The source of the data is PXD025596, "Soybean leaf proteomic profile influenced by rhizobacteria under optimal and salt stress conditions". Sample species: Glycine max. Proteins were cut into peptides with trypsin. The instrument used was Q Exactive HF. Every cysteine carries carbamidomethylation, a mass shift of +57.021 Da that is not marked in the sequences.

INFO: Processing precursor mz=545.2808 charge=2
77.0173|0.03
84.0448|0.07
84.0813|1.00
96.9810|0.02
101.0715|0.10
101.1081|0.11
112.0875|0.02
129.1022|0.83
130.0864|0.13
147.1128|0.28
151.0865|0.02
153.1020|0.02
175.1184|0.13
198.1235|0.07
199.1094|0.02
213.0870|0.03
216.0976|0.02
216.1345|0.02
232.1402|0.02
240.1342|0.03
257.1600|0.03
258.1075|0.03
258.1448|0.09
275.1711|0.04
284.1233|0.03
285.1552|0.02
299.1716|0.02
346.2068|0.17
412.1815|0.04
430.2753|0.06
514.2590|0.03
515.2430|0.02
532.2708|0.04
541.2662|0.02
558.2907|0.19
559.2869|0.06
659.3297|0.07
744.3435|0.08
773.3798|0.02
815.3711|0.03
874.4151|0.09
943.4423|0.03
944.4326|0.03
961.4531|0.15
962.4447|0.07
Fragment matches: imm. Q-NH3 at 84.0448; imm. K-NH3 at 84.0813; imm. Q at 101.0715; a1 at 101.1081; y1-H2O at 129.1022; y1-NH3 at 130.0864; y1 at 147.1128; b2-H2O at 198.1235; b2-NH3 at 199.1094; b2 at 216.1345; y2-H2O at 257.1600; y2-NH3 at 258.1448; y2 at 275.1711; internal PDA at 284.1233; b3-H2O at 299.1716; y3 at 346.2068; internal PDAQ at 412.1815; b5-H2O at 514.2590; b5-NH3 at 515.2430; b5 at 532.2708; y5-NH3 at 541.2662; y5 at 558.2907; y6 at 659.3297; b7 at 744.3435; y7 at 773.3798; y8 at 874.4151; b9 at 943.4423; y9-NH3 at 944.4326; y9 at 961.4531
Peptide matches:
- KSTNTPDAQK 99%
Formula: C44H76N14O18; Theoretical neutral mass: 1088.5462 Da; Error: +0.8 ppm; Share of listed intensity explained: 86%; Stretches of unproven order: P6-D7